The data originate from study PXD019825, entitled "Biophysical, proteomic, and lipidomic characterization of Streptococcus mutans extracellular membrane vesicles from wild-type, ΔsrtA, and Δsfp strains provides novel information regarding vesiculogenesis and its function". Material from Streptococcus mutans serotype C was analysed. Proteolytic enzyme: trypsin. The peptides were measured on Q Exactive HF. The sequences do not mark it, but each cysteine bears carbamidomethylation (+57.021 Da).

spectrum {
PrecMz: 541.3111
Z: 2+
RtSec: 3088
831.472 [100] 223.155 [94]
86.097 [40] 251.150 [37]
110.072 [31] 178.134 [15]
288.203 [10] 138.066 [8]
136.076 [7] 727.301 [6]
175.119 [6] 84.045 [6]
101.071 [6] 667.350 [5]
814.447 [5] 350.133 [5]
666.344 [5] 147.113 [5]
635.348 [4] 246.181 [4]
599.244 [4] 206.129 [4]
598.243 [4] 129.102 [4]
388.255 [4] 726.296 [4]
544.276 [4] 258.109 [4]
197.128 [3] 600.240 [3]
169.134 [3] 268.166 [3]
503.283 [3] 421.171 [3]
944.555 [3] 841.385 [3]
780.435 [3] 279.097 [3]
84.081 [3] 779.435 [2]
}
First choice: HIPVAFELR - 0.99
Mods: none; Matched intensity: 75%; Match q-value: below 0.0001; Taxon: Streptococcus mutans; Precursor neutral mass: 1080.608 Da
Identified fragments: {"84.045": "immonium E-H2O", "86.097": "immonium L/I", "110.072": "immonium H", "169.134": "int PV-CO", "175.119": "y1", "197.128": "int PV", "223.155": "a2", "251.150": "b2", "268.166": "int PVA", "288.203": "y2", "544.276": "int PVAFE", "635.348": "y5", "814.447": "y7-NH3", "831.472": "y7", "944.555": "y8"}
Probably mixed in: CSAHAAQILYDAAVK [z=3] - y1 147.113, y2 246.181, y4 388.255, y5 503.283, b6 598.243, y6 666.344, b7 726.296, y7 779.435